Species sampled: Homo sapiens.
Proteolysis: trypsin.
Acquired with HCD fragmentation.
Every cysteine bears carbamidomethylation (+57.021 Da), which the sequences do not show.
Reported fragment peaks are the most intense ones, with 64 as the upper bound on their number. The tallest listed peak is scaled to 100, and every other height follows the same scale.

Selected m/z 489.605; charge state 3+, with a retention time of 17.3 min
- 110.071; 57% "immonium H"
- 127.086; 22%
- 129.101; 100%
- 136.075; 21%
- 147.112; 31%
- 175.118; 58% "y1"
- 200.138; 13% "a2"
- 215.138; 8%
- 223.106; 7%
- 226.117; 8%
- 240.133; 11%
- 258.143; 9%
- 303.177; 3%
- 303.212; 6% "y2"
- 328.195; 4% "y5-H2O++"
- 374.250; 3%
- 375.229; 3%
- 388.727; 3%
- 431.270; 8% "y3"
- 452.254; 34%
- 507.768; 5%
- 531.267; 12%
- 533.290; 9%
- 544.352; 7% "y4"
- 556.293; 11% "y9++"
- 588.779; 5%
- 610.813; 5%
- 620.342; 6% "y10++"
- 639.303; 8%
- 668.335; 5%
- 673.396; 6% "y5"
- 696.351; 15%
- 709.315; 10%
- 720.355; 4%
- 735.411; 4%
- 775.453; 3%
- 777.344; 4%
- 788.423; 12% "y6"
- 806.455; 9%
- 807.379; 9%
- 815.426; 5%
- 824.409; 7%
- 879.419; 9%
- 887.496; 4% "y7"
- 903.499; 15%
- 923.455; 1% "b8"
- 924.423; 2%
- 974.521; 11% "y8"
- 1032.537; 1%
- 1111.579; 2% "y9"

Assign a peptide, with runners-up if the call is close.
{"NLKHSVDELQKR": "confident"}

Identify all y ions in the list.
y1, y2, y3, y4, y5, y6, y7, y8, y9 and y10.